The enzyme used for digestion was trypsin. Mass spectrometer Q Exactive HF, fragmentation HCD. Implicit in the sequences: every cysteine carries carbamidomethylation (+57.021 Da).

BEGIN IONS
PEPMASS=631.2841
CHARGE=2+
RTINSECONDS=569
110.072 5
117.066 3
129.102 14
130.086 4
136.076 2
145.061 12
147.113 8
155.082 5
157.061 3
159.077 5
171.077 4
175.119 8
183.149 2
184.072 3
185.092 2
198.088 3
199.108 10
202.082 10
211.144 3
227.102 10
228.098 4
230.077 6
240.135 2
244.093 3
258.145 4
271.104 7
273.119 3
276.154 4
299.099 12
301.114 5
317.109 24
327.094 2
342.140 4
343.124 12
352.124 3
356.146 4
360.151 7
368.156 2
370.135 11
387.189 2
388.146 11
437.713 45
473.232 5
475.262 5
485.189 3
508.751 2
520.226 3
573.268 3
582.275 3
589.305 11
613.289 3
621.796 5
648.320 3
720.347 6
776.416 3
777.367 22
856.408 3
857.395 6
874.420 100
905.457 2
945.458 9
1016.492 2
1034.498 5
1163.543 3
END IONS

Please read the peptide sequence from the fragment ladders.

The precursor has m/z 631.2841 and charge 2+, which gives a neutral mass of 1260.554 Da.

The y ions, taken from the C-terminus, build up from water plus a proton (19.018):
y1 175.119: +156.101 = R
y? 475.262: +300.143 = a stretch that the mass alone does not identify
y? 589.305: +114.043 = N
y? 720.347: +131.042 = M
y? 777.367: +57.020 = G
y? 874.420: +97.053 = P
y? 945.458: +71.038 = A
Step from the final y ion to the whole peptide (MH+): 316.10 = a stretch that the mass alone does not identify

The b-ion series, read from the N-terminus, with a start of 1.007 (one proton):
b2 145.061: +144.054 = a gap (could be G + S, in either order)
b3 202.082: +57.021 = G
b4 317.109: +115.027 = D
b5 388.146: +71.037 = A

That gives <144.054>GDAPGMN<300.143>R; these steps do not settle the rest.

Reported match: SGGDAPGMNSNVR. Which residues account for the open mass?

SG weighs 144.053, for the gap of 144.054.
SNV weighs 300.143, for the gap of 300.143.
Peptide mass: 1260.552 Da (calculated).

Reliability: confident, 99%
Fragment matches:
175.119  y1 +R
475.262  y4 +SNV
589.305  y5 +N
720.347  y6 +M
777.367  y7 +G
874.420  y8 +P
437.713  y8(2+)
945.458  y9 +A
473.232  y9(2+)
145.061  b2 +SG
202.082  b3 +G
317.109  b4 +D
388.146  b5 +A
856.408  y8-H2O
857.395  y8-NH3
184.072  b3-H2O
299.099  b4-H2O
370.135  b5-H2O
117.066  a2
360.151  a5
155.082  int. PG
230.077  int. GGD
244.093  int. GDA
301.114  int. GGDA